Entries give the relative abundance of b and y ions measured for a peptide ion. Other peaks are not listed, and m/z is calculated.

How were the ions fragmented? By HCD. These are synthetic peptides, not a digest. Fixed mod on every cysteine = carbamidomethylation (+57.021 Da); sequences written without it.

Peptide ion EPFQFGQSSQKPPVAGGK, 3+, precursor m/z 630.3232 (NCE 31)
[131.08,5] (y3 2+)
[147.11,33] (y1)
[204.13,9] (y2)
[227.10,82] (b2)
[261.16,17] (y3)
[313.19,12] (y7 2+)
[332.19,16] (y4)
[374.17,17] (b3)
[502.23,13] (b4)
[528.31,20] (y6)
[620.84,26] (y13 2+)
[625.37,100] (y7)
[649.30,10] (b5)
[694.37,44] (y14 2+)
[753.46,7] (y8)
[758.40,18] (y15 2+)
[779.39,13] (b14 2+)
[831.93,48] (y16 2+)
[1055.58,12] (y11)
[1240.66,8] (y13)

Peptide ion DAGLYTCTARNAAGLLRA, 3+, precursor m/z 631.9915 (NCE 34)
[187.07,29] (b2)
[244.09,52] (b3)
[246.16,2] (y2)
[357.18,9] (b4)
[359.24,2] (y3)
[471.29,2] (y9 2+)
[472.32,1] (y4)
[506.80,4] (y10 2+)
[520.24,1] (b5)
[529.35,6] (y5)
[557.33,6] (y11 2+)
[600.38,4] (y6)
[637.34,18] (y12 2+)
[671.42,1] (y7)
[687.87,50] (y13 2+)
[769.40,100] (y14 2+)
[785.46,3] (y8)
[825.94,9] (y15 2+)
[854.45,33] (y16 2+)

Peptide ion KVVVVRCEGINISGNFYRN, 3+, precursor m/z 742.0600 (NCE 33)
[133.06,74] (y1)
[228.17,10] (b2)
[327.24,9] (b3)
[452.23,11] (y3)
[514.29,11] (b9 2+)
[570.83,12] (b10 2+)
[599.29,8] (y4)
[599.30,8] (y10 2+)
[627.85,30] (b11 2+)
[770.36,41] (y6)
[850.40,10] (y14 2+)
[857.39,94] (y7)
[899.94,17] (y15 2+)
[949.47,38] (y16 2+)
[970.47,22] (y8)
[999.00,100] (y17 2+)
[1027.57,28] (b9)
[1048.54,54] (y18 2+)
[1084.52,14] (y9)
[1140.66,14] (b10)
[1254.70,17] (b11)

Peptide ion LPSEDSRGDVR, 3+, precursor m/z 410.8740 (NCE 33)
[175.12,12] (y1)
[211.14,3] (b2)
[274.19,100] (y2)
[345.19,51] (y6 2+)
[402.70,5] (y7 2+)
[446.24,2] (y4)
[467.22,10] (y8 2+)
[510.74,67] (y9 2+)
[542.25,1] (b5)
[559.27,64] (y10 2+)

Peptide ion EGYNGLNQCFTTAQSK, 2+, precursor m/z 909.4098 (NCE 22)
[147.11,8] (y1)
[187.07,1] (b2)
[234.14,35] (y2)
[350.13,5] (b3)
[362.20,33] (y3)
[433.24,34] (y4)
[464.18,10] (b4)
[521.20,4] (b5)
[534.29,33] (y5)
[592.77,1] (y10 2+)
[634.28,12] (b6)
[635.34,38] (y6)
[649.31,2] (y11 2+)
[677.82,5] (y12 2+)
[734.85,32] (y13 2+)
[748.33,8] (b7)
[782.40,29] (y7)
[816.38,16] (y14 2+)
[844.89,2] (y15 2+)
[876.38,10] (b8)
[942.43,54] (y8)
[1036.42,5] (b9)
[1070.49,46] (y9)
[1183.48,7] (b10)
[1184.54,100] (y10)
[1284.53,6] (b11)
[1297.62,15] (y11)
[1354.64,37] (y12)
[1385.58,5] (b12)
[1456.62,8] (b13)
[1468.68,8] (y13)
[1584.67,8] (b14)

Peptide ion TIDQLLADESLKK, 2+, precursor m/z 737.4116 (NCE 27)
[147.11,68] (y1)
[215.14,49] (b2)
[275.21,13] (y2)
[330.17,20] (b3)
[388.29,2] (y3)
[458.22,31] (b4)
[475.32,11] (y4)
[508.80,2] (y9 2+)
[571.31,30] (b5)
[572.83,14] (y10 2+)
[604.37,22] (y5)
[630.35,76] (y11 2+)
[684.39,9] (b6)
[686.89,11] (y12 2+)
[719.39,33] (y6)
[755.43,3] (b7)
[790.43,83] (y7)
[870.46,5] (b8)
[903.51,100] (y8)
[1016.60,37] (y9)
[1259.68,64] (y11)

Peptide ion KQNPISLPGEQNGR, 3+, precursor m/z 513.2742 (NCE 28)
[175.12,1] (y1)
[232.14,1] (y2)
[234.63,1] (b4 2+)
[237.62,1] (y4 2+)
[257.16,1] (b2)
[291.17,2] (b5 2+)
[302.15,1] (y5 2+)
[334.69,5] (b6 2+)
[346.18,2] (y3)
[371.20,4] (b3)
[379.18,100] (y7 2+)
[435.73,4] (y8 2+)
[468.26,5] (b4)
[474.24,6] (y4)
[581.34,3] (b5)
[584.31,1] (y11 2+)
[603.28,4] (y5)
[660.31,19] (y6)
[668.37,16] (b6)
[757.36,57] (y7)
[781.46,22] (b7)
[870.44,1] (y8)
[935.53,1] (b9)
[957.47,7] (y9)

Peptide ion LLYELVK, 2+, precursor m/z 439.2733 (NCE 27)
[147.11,8] (y1)
[227.18,23] (b2)
[246.18,6] (y2)
[359.27,6] (y3)
[488.31,7] (y4)
[519.28,3] (b4)
[651.37,100] (y5)
[764.46,39] (y6)

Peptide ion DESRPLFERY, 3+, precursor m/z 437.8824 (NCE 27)
[182.08,2] (y1)
[244.61,1] (b4 2+)
[245.08,8] (b2)
[293.14,2] (b5 2+)
[307.65,3] (y4 2+)
[338.18,4] (y2)
[412.72,2] (y6 2+)
[467.22,13] (y3)
[488.21,3] (b4)
[490.77,5] (y7 2+)
[534.29,100] (y8 2+)
[598.81,11] (y9 2+)
[614.29,19] (y4)
[698.35,3] (b6)
[727.38,3] (y5)
[824.43,7] (y6)

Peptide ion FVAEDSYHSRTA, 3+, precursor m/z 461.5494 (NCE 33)
[247.14,17] (b2)
[286.15,21] (y5 2+)
[347.20,9] (y3)
[367.68,10] (y6 2+)
[411.20,19] (y7 2+)
[434.24,52] (y4)
[468.71,33] (y8 2+)
[533.23,35] (y9 2+)
[568.75,100] (y10 2+)
[571.29,64] (y5)
[618.29,15] (y11 2+)
[734.36,30] (y6)
[821.39,23] (y7)
[936.42,36] (y8)
[1065.46,9] (y9)
[1136.50,4] (y10)

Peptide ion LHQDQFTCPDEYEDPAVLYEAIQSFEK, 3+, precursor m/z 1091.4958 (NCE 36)
[147.11,22] (y1)
[251.15,75] (b2)
[276.16,22] (y2)
[379.21,42] (b3)
[423.22,41] (y3)
[494.24,37] (b4)
[510.26,100] (y4)
[622.29,71] (b5)
[638.31,69] (y5)
[751.40,47] (y6)
[769.36,61] (b6)
[805.41,5] (y14 2+)
[822.44,66] (y7)
[870.41,42] (b7)
[951.48,47] (y8)
[1030.44,78] (b8)
[1114.54,90] (y9)
[1227.63,69] (y10)
[1242.52,16] (b10)
[1326.69,16] (y11)
[1371.56,22] (b11)
[1494.78,22] (y13)
[1534.63,5] (b12)
[1778.70,4] (b14)

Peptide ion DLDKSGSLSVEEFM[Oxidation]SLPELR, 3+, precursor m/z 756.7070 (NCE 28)
[175.12,14] (y1)
[229.12,16] (b2)
[257.65,7] (y4 2+)
[288.20,13] (y2)
[417.25,5] (y3)
[504.76,11] (y8 2+)
[514.30,100] (y4)
[566.28,5] (b11 2+)
[627.38,14] (y5)
[630.80,6] (b12 2+)
[703.33,7] (b7)
[714.41,43] (y6)
[816.41,14] (b8)
[826.91,4] (y14 2+)
[855.42,5] (y15 2+)
[861.45,24] (y7)
[903.44,15] (b9)
[1002.51,14] (b10)
[1008.52,19] (y8)
[1131.55,10] (b11)
[1137.56,8] (y9)
[1260.60,14] (b12)
[1266.60,10] (y10)

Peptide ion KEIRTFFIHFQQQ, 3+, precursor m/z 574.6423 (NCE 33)
[147.08,100] (y1)
[275.14,2] (y2)
[518.30,2] (b8 2+)
[586.83,17] (b9 2+)
[660.37,11] (b10 2+)
[724.40,22] (b11 2+)
[788.43,4] (b12 2+)
[797.41,3] (y12 2+)
[922.51,2] (b7)
[1035.60,4] (b8)